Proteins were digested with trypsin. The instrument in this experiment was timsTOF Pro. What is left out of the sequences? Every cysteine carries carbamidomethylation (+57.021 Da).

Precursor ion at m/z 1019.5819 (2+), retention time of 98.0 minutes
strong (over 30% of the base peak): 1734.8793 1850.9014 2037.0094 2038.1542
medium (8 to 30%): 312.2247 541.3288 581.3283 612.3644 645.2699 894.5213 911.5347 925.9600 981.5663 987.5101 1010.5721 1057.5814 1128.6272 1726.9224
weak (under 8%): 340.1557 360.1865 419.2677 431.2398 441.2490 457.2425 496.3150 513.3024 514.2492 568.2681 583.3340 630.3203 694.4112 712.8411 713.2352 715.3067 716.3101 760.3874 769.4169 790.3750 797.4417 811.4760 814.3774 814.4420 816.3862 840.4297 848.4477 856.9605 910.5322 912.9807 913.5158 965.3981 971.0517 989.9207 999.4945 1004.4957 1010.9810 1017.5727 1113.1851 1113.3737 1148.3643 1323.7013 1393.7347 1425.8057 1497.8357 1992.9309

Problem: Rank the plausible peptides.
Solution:
1. VLVTGAAGQIAYSLLYSIAK, secure, 99%

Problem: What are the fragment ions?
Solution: b3 at 312.2247, b6 at 541.3288, y5 at 581.3283, b7 at 612.3644, y6 at 694.4112, b9 at 797.4417, y8 at 894.5213, b10 at 910.5322, y18(2+) at 913.5158, b11 at 981.5663, precursor-H2O(2+) at 1010.5721, y9 at 1057.5814, y10 at 1128.6272, y14 at 1497.8357, y17 at 1726.9224, precursor at 2038.1542

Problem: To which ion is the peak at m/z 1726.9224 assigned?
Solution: Assignment for m/z 1726.9224: y17, i.e. the last 17 residues (TGAAGQIAYSLLYSIAK), charge 1+.

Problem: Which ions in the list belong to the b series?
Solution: b3, b6, b7, b9, b10 and b11.